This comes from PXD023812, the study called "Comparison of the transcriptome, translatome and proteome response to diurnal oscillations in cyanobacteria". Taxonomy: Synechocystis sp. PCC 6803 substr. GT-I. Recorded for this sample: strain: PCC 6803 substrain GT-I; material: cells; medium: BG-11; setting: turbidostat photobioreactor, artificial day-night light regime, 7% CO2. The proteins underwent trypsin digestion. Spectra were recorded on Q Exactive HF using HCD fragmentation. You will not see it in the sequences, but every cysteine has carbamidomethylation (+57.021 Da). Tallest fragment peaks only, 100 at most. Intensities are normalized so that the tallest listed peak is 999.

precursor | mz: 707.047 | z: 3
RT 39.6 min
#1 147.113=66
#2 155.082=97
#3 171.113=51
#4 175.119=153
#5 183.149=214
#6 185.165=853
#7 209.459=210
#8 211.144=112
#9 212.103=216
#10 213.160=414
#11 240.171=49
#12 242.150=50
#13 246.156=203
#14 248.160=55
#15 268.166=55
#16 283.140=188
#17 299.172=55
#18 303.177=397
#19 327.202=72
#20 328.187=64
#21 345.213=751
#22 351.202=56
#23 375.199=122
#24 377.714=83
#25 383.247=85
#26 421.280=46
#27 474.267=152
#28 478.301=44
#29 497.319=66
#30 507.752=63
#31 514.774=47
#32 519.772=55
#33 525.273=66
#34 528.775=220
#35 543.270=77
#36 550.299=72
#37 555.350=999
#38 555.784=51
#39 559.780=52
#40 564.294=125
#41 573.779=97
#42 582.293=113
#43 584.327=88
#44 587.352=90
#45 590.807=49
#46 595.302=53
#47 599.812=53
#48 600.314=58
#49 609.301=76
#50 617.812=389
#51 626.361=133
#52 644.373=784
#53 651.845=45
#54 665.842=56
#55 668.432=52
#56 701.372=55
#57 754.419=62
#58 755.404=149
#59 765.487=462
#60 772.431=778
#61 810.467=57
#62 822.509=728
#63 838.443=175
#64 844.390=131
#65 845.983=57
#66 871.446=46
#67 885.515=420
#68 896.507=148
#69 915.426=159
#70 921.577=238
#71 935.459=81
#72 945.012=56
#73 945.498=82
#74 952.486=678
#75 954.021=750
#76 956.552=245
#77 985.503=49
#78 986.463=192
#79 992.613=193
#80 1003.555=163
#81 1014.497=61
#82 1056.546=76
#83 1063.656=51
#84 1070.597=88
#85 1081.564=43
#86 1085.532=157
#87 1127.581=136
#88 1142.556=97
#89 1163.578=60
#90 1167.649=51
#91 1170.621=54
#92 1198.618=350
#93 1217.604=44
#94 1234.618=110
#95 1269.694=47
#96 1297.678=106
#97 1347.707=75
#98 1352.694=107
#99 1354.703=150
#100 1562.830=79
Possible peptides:
1. VLQREPDNPNALQGLVEAR (prob. 0.99)
PTMs: none; Formula: C90H151N29O30; Monoisotopic mass: 2118.1182 Da; Cleavages seen: 15 of 18; Source protein: Sll0931 protein (sll0931, P72868); Species: Synechocystis sp.; Observed mass: 2118.119 Da
What each peak is: int GL = 171.113, y1 = 175.119, a2 = 185.165, int NP = 212.103, b2 = 213.160, int LQ = 242.150, y2 = 246.156, int PNA = 283.140, int NAL = 299.172, y3 = 375.199, y7-H2O++ = 377.714, y4 = 474.267, b4 = 497.319, b9++ = 525.273, b10-NH3++ = 573.779, b10++ = 582.293, y11++ = 584.327, y5 = 587.352, b11-NH3++ = 609.301, b11++ = 617.812, b5 = 626.361, y6 = 644.373, b12-NH3++ = 665.842, precursor-NH3+++ = 701.372, y7-H2O = 754.419, y7-NH3 = 755.404, y7 = 772.431, b7 = 838.443, y8 = 885.515, b8-NH3 = 935.459, b8 = 952.486, y9 = 956.552, y10 = 1070.597, b10 = 1163.578, y11 = 1167.649, b11 = 1234.618, b12 = 1347.707
Looks chimeric with: IVDTANRTNAAAVGPIPLPTK, 3+, precursor 707.07. Ions: y1 = 147.113, y2 = 248.160, b3 = 328.187, y3 = 345.213, y5 = 555.350, y6 = 668.432, y7 = 765.487, y8 = 822.509, y9 = 921.577, b9 = 985.503, y10 = 992.613, b10 = 1056.546, y11 = 1063.656, b11 = 1127.581, b12 = 1198.618, b14 = 1354.703